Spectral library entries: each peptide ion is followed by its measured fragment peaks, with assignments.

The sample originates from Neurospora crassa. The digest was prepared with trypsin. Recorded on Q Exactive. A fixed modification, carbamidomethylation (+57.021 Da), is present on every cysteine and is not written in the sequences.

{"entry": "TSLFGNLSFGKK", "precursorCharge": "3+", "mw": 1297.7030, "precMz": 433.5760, "mass": [103.055, 110.072, 116.071, 120.081, 127.051, 127.087, 129.103, 130.087, 136.076, 143.082, 143.118, 147.113, 155.082, 161.093, 171.077, 171.113, 172.072, 173.129, 175.119, 177.103, 183.150, 184.074, 186.124, 189.088, 201.124, 204.135, 205.098, 207.114, 211.145, 212.141, 219.150, 233.166, 268.167, 275.209, 284.162, 284.198, 285.160, 302.170, 317.219, 319.140, 332.229, 333.191, 337.151, 349.235, 353.258, 381.251, 410.278, 430.305, 438.273, 479.300, 487.326, 494.335, 523.358, 551.354, 566.328, 600.410, 679.415, 697.460, 705.439, 754.479, 793.452, 833.448, 850.480, 997.538], "RelativeIntensity": [26, 28, 140, 1000, 33, 26, 438, 77, 51, 93, 56, 128, 33, 253, 26, 78, 24, 209, 24, 61, 168, 27, 260, 102, 53, 172, 73, 57, 80, 21, 20, 141, 95, 25, 60, 31, 23, 19, 127, 85, 116, 24, 22, 295, 34, 72, 55, 22, 27, 177, 337, 31, 28, 63, 166, 209, 75, 101, 19, 170, 68, 32, 184, 90], "ion": ["", "", "", "immonium F", "", "", "y1-H2O+", "y1-NH3+", "", "", "", "y1+", "", "a2+", "b2-H2O+", "", "", "", "", "", "", "", "", "b2+", "", "", "", "", "", "", "", "", "", "y2+", "b3-H2O+", "", "", "b3+", "", "internal FGN", "y3+", "internal FGK", "", "", "", "", "", "", "", "y4+", "", "", "", "", "y5+", "", "y6+", "", "", "", "y7+", "y8-NH3+", "y8+", "y9+"]}
Posterior probability: 0.99

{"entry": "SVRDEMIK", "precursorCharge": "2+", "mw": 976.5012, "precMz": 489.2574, "mass": [101.071, 102.055, 104.053, 110.072, 112.088, 116.071, 120.081, 129.103, 130.087, 136.067, 136.076, 143.118, 147.113, 157.109, 158.093, 159.113, 169.097, 171.113, 171.150, 172.072, 173.092, 175.120, 187.108, 191.104, 199.145, 199.181, 215.102, 217.083, 226.082, 229.120, 243.109, 244.166, 245.077, 253.191, 260.195, 262.140, 272.161, 275.207, 298.213, 304.162, 316.112, 321.663, 343.206, 350.137, 417.265, 445.240, 458.237, 460.302, 462.263, 463.272, 559.281, 561.333, 572.383, 587.279, 632.373, 681.367, 690.318, 718.320, 737.435, 761.411, 796.389, 803.407, 867.412, 876.438], "RelativeIntensity": [147, 51, 153, 153, 40, 54, 87, 563, 424, 41, 250, 219, 438, 58, 59, 50, 163, 312, 487, 57, 67, 476, 188, 63, 1000, 172, 157, 44, 91, 47, 142, 55, 82, 41, 53, 220, 299, 54, 229, 60, 83, 86, 57, 52, 50, 43, 80, 226, 183, 80, 82, 178, 49, 586, 77, 56, 161, 519, 48, 160, 73, 319, 46, 153], "ion": ["", "immonium E", "immonium M", "", "immonium R-NH3", "", "", "y1-H2O+", "y1-NH3+", "", "", "", "y1+", "", "", "a2+", "b2-H2O+", "", "", "", "", "", "b2+", "", "", "", "", "", "", "", "", "", "", "", "y2+", "", "", "", "", "", "", "", "b3+", "", "", "", "b4+", "", "", "", "a5+", "", "", "b5+", "", "", "", "b6+", "", "", "", "", "", ""]}
Posterior probability: 0.98

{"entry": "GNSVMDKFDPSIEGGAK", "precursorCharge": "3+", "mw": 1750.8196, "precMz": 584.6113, "mass": [104.054, 110.072, 120.081, 127.051, 129.103, 130.087, 136.076, 139.087, 141.103, 143.118, 147.113, 155.046, 157.134, 159.092, 159.113, 170.061, 171.113, 172.072, 175.119, 181.098, 184.074, 185.129, 185.165, 187.144, 197.129, 199.108, 226.119, 240.135, 241.094, 244.130, 244.166, 258.144, 259.106, 278.154, 295.140, 298.156, 313.152, 332.194, 343.163, 371.231, 386.240, 398.277, 412.293, 458.242, 461.236, 476.254, 476.812, 509.309, 555.352, 574.323, 600.374, 612.385, 637.265, 661.354, 724.371, 725.471, 758.406, 853.409, 853.562, 854.546, 873.432, 982.610, 1020.503, 1039.493], "RelativeIntensity": [79, 78, 126, 104, 1000, 109, 49, 46, 72, 50, 175, 88, 205, 99, 71, 59, 47, 108, 82, 45, 260, 169, 49, 49, 52, 58, 90, 215, 115, 76, 49, 50, 49, 71, 61, 54, 78, 136, 64, 54, 46, 58, 58, 45, 112, 228, 89, 58, 105, 63, 93, 680, 64, 76, 49, 178, 307, 111, 98, 44, 73, 79, 46, 101], "ion": ["immonium M", "", "immonium F", "", "y1-H2O+", "y1-NH3+", "", "", "", "", "y1+", "b2-NH3+", "", "", "", "", "", "b2+", "", "", "", "", "", "", "", "", "", "", "b3-H2O+", "", "", "y3-NH3+", "b3+", "", "", "", "", "y4+", "", "", "", "", "", "", "y5+", "", "", "", "", "y6+", "", "", "", "y7+", "", "", "y8+", "", "", "", "y9+", "", "y10+", ""]}
Posterior probability: 0.99